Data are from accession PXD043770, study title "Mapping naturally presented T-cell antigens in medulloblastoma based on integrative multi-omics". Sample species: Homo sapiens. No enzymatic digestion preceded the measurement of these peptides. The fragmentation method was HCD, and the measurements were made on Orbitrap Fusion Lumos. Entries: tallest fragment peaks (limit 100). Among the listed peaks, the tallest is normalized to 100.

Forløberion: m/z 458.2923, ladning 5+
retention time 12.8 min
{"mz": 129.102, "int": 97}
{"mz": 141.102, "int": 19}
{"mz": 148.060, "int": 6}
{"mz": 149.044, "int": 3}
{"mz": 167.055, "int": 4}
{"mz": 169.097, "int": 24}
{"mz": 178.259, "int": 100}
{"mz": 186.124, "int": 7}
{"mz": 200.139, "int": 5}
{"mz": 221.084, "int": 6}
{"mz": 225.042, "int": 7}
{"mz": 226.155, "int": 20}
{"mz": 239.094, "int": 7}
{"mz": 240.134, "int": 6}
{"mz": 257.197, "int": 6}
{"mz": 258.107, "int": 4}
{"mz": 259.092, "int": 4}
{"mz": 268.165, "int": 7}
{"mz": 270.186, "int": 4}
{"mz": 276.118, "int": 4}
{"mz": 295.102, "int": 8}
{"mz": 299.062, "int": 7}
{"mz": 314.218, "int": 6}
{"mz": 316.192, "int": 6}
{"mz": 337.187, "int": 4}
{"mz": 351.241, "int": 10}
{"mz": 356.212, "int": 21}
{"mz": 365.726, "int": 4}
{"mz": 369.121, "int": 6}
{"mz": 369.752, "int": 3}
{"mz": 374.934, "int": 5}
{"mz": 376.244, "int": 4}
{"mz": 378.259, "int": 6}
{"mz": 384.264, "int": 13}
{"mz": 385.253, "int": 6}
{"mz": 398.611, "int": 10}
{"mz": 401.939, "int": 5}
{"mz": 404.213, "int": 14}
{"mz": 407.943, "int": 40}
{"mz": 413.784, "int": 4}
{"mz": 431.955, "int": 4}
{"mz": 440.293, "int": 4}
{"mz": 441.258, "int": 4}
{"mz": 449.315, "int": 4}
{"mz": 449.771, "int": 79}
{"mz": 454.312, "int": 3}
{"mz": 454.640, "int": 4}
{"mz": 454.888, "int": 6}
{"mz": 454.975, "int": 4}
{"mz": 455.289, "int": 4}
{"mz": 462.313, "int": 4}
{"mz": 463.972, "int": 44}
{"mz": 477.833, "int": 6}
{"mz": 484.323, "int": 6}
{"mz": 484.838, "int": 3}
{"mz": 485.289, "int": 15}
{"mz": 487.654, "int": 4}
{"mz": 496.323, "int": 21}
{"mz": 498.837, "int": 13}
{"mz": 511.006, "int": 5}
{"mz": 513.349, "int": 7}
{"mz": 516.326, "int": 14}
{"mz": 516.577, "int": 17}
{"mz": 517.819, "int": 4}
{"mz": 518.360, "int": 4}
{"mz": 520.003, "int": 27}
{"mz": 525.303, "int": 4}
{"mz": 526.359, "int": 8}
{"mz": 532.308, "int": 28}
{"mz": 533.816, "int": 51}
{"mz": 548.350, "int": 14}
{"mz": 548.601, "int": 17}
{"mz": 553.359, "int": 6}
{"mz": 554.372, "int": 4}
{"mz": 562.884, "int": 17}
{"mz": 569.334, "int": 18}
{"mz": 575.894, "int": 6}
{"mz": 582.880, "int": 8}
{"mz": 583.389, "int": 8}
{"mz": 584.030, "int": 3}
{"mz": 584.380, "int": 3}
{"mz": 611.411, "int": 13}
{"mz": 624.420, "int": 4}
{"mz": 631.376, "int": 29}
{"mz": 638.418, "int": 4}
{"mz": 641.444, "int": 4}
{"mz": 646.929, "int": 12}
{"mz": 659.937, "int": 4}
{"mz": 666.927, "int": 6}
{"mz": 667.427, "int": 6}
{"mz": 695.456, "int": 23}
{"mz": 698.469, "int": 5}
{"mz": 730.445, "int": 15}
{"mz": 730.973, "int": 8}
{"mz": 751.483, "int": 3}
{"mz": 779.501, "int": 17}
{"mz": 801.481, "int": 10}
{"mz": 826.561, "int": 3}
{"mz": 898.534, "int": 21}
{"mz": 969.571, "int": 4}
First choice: PKGKKAKGKKVAPAPAVVKKQE
Certainty: confident
Other contenders: -
Chemical formula: C104H187N31O26
Theoretical neutral mass: 2286.4264 Da
Explained intensity: 58%
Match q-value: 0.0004
Source protein: Large ribosomal subunit protein eL8 (RPL7A, P62424)
Position in protein: 2-23
Species: Homo sapiens
Observed mass: 2286.425 Da
Peak assignments: 141.102: AP-CO internal, 148.060: y1, 169.097: AP internal, 186.124: KG internal, 200.139: KA internal, 226.155: b2, 240.134: APA internal, 257.197: KK internal, 258.107: y2-H2O, 259.092: y2-NH3, 268.165: VAP internal, 270.186: b5++, 276.118: y2, 314.218: KGK internal, 316.192: y5++, 337.187: APAP internal, 351.241: b10+++, 356.212: y10+++, 365.726: y6++, 369.752: b7++, 384.264: b11+++, 385.253: KKQ internal, 404.213: y3, 407.943: b12+++, 440.293: b13+++, 441.258: y8-NH3++, 449.771: y8++, 454.888: p-NH3^5, 462.313: b9++, 463.972: b14+++, 484.323: VKKQ internal, 485.289: y9++, 496.323: b15+++, 520.003: b16+++, 525.303: y10-NH3++, 526.359: b10++, 532.308: y4, 533.816: y10++, 569.334: y11++, 575.894: b11++, 611.411: b12++, 631.376: y5, 659.937: b13++, 695.456: b14++, 730.445: y6, 779.501: b16++, 801.481: y7, 898.534: y8, 969.571: y9